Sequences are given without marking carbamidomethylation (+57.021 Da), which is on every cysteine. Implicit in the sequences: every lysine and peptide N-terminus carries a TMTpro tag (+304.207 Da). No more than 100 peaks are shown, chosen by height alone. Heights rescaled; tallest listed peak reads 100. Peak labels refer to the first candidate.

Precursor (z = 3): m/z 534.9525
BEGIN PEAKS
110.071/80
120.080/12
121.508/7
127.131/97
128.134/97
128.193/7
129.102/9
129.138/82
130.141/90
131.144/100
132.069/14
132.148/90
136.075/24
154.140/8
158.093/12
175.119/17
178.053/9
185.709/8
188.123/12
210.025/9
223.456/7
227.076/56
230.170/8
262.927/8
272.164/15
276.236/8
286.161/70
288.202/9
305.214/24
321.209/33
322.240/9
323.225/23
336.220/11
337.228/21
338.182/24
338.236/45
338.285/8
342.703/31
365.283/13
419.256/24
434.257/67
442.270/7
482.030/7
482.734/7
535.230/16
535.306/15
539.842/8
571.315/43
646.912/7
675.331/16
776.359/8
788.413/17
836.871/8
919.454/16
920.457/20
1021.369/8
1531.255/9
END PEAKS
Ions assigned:
| m/z | ion |
|---|---|
| 175.12 | y1 +R |
| 288.20 | y2 +L |
| 675.33 | y5 +EEE |
| 788.41 | y6 +L |
| 919.45 | y7 +M |
| 434.26 | b1 +E |
| 571.32 | b2 +H |
| 286.16 | b2²⁺ |
| 342.70 | b3²⁺ +L |
| 158.09 | y1-NH3 |
| 110.07 | immonium H |
| 305.21 | intact tag |
| 127.13 | tag reporter |
| 128.13 | tag reporter |
| 129.14 | tag reporter |
| 130.14 | tag reporter |
| 131.14 | tag reporter |
| 132.15 | tag reporter |
Sequences that fit:
1. EHLMLEEELR | 99%
Modified residues: only the fixed ones; Formula: C63[13C]7H116N16[15N]2O22S; Precursor error: -3.2 ppm; From protein: Desmoplakin (Dsp, F1LMV6); Protein positions: 1723-1732; Species: Rattus norvegicus; Precursor neutral mass: 1601.836 Da; Order not shown by the fragments: none

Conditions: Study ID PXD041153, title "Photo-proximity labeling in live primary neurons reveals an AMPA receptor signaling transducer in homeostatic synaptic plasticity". Organism of origin: Rattus norvegicus. Sample conditions: material: primary neurons. Proteins were cut into peptides with trypsin. The instrument used was Orbitrap Exploris 480. Fragment m/z values are singly charged equivalents where a charge could be assigned, and as recorded otherwise.